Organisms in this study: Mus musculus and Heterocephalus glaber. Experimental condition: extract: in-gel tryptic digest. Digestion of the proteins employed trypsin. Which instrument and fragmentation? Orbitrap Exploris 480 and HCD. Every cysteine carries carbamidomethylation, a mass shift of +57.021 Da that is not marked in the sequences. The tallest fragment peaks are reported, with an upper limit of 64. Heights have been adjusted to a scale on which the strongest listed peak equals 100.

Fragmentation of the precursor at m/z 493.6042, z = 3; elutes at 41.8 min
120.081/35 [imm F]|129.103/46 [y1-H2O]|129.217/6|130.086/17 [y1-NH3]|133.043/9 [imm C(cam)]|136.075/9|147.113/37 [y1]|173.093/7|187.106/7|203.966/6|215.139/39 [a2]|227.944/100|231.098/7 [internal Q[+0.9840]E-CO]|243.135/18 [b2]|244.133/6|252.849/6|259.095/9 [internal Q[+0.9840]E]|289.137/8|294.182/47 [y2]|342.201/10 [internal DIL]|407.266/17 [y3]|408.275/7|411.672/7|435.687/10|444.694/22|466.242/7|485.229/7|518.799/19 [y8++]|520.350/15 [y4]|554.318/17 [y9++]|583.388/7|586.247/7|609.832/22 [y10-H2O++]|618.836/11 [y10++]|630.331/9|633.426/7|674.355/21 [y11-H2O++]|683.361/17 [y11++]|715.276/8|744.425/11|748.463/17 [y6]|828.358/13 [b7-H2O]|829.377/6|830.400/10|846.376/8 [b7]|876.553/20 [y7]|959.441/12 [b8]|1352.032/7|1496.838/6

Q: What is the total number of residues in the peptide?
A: Its length is 12 residues.

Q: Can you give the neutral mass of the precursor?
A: The m/z less the proton mass (1.00728), all multiplied by 3, is 1477.791 Da.

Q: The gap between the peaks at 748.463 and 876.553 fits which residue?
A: The step is 128.090; lysine (K) has residue mass 128.095 and matches it.

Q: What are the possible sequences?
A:
  LQ[+0.9840]EACKDILLFK [firm, 99%]